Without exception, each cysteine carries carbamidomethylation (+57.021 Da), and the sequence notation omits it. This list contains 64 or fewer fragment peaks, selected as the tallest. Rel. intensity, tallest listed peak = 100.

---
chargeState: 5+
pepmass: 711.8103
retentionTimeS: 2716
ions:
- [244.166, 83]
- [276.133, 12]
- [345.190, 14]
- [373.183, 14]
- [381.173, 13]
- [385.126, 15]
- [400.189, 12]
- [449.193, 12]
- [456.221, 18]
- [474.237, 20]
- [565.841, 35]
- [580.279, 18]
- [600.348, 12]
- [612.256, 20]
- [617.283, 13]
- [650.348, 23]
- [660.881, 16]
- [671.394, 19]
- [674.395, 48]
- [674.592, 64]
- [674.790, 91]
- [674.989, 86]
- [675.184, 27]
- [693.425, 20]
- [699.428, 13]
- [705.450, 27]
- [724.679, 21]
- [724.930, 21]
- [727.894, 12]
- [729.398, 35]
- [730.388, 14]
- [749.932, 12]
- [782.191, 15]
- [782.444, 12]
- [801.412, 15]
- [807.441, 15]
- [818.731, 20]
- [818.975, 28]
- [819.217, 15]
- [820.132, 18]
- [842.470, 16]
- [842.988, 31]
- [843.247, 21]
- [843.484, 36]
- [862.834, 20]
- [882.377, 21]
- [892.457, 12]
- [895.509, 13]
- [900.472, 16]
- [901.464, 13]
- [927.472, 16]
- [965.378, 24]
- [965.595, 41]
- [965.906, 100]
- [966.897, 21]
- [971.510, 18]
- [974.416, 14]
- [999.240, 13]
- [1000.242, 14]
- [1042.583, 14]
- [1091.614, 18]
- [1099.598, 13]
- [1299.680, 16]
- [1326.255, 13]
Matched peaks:
| m/z | ion |
|---|---|
| 244.166 | y2 +PK |
| 729.398 | y6 |
| 842.470 | y7 +L |
| 971.510 | y8 +E |
| 1099.598 | y9 +K |
| 727.894 | y12++ +NQL |
| 895.509 | y22+++ |
| 999.240 | y25+++ +TPL |
Ranked matches:
1) VSPGAFTPLVKLERLYLSKNQLKELPEKMPK isolated at M+1 [0.90]
Formula: C164H273N41O44S | Calculated monoisotopic mass: 3553.0106 Da | Protein: Decorin (DCN, P07585) | Position in protein: 120-150 | Precursor neutral mass: 3554.015 Da (M+1 peak) | Order not shown by the fragments: V1-F6, T7-L9, V10-K19, N20-L22, P26-M29, P30-K31

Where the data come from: Material from Homo sapiens was analysed. Recorded for this sample: strain: primary adipose-derived stem cells; medium: StemPro E8 serum- and albumin-free medium; time: 24 h preconditioning; method: nanoUPLC C18 reversed phase, Q Exactive Plus, positive mode, label-free. The protease used was trypsin. For these spectra the fragmentation method was HCD.